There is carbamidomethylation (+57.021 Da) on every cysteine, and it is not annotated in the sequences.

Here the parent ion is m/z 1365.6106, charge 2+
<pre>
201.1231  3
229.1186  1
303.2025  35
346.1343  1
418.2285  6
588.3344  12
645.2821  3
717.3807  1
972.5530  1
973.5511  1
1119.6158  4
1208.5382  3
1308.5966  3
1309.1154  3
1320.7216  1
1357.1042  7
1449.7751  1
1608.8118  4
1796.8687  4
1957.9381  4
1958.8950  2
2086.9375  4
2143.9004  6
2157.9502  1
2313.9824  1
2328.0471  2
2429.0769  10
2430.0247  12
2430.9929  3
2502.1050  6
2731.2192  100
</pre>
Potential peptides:
  DLSSGNAECGMCETVFRVEGLDGVK (prob. 0.90)
Share of listed intensity explained: 37%; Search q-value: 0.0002; Protein: Uncharacterized protein (NVIE_004740, A0A060HH42); Species: Nitrososphaera viennensis; Observed mass: 2729.207 Da; Order not fixed by the main ion series: D1-L2, G5-A7, E8-C9, G10-M11, C12-V15, R17-V18, G20-L21, G23-K25
Fragment matches: y3 at 303.2025 | y4 at 418.2285 | y6 at 588.3344 | y7 at 717.3807 | y9 at 972.5530 | y10 at 1119.6158 | y14 at 1608.8118 | y16 at 1796.8687 | y21 at 2328.0471 | y23 at 2502.1050 | b2 at 229.1186 | b7 at 645.2821 | a2 at 201.1231 | prec-NH3 2+ at 1357.1042 | SSGN internal at 346.1343 | y9 13C at 973.5511

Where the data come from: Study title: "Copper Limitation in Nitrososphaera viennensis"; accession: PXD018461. Sample source (organism): Nitrososphaera viennensis EN76. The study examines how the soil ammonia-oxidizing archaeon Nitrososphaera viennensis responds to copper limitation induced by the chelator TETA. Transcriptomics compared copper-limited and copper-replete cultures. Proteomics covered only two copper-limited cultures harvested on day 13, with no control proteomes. Sample details: strain: EN76; material: cells; treatment: copper limitation (TETA chelator); time: 13 days; extract: TRIzol protein extract. The protease used was trypsin. Mass spectrometer used: Q Exactive Plus. Note that fragments of known charge are reported as if singly charged.